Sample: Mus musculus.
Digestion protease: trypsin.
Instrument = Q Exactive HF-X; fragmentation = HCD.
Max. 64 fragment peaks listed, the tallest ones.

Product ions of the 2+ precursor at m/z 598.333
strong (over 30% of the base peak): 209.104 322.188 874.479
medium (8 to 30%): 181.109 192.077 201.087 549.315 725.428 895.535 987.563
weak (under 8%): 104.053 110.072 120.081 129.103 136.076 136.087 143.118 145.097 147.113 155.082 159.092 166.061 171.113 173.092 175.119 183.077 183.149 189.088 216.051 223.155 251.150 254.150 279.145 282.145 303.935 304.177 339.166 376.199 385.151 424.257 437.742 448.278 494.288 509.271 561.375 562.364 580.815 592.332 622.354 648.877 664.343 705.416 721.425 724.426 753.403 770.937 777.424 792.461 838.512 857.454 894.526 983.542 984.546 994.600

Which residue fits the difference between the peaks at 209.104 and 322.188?
A residue mass of 113.084, that of leucine or isoleucine (L/I), matches the observed gap of 113.084.

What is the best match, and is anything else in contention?
  AHLPLDINFR | confident

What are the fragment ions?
{"175.119": "y(1)", "549.315": "y(4)", "664.343": "y(5)", "777.424": "y(6)", "987.563": "y(8)", "494.288": "y(8)^2+", "209.104": "b(2)", "322.188": "b(3)", "874.479": "b(8)", "437.742": "b(8)^2+", "304.177": "b(3)-H2O", "857.454": "b(8)-NH3", "181.109": "a(2)", "223.155": "HL-CO internal", "251.150": "HL internal", "110.072": "imm H", "120.081": "imm F"}

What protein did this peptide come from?
Laminin subunit alpha-4 (Lama4, P97927), residues 1185 to 1194.

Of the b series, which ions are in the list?
b2, b3 and b8.

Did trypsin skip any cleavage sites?
Zero.

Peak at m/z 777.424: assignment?
Identity of m/z 777.424: y(6) - the last 6 residues (LDINFR), charge 1+.